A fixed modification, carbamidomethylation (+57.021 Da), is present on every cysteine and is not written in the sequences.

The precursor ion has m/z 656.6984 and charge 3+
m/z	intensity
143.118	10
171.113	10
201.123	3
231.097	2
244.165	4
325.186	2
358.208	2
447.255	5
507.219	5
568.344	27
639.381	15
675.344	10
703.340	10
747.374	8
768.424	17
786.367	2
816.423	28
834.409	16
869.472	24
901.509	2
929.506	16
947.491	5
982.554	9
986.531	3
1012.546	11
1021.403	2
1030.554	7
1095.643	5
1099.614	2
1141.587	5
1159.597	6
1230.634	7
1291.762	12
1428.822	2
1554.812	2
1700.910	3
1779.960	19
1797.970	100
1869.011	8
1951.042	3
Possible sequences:
1. VAPE(+14.02)EHPVLLTEAPLNPK (confidence 0.45)
2. VAPEE(+14.02)HPVLLTEAPLNPK (confidence 0.45)
The fragments leave the site open.
Fragment ions (top candidate): {"244.165": "y2", "358.208": "y3", "568.344": "y5", "639.381": "y6", "768.424": "y7", "869.472": "y8", "982.554": "y9", "1095.643": "y10", "1291.762": "y12", "1428.822": "y13", "1700.910": "y15", "1797.970": "y16", "1869.011": "y17", "171.113": "b2", "986.531": "b9", "1099.614": "b10", "1779.960": "y16-H2O", "143.118": "a2", "231.097": "TE internal", "325.186": "PLN internal", "507.219": "PE(+14.02)EH internal", "703.340": "PE(+14.02)EHPV internal"}

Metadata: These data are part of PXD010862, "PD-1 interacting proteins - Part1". Sample origin: Mus musculus. The digest was prepared with trypsin. Spectra from Orbitrap Fusion Lumos. The software merged each recognised isotope cluster into one peak at charge 1.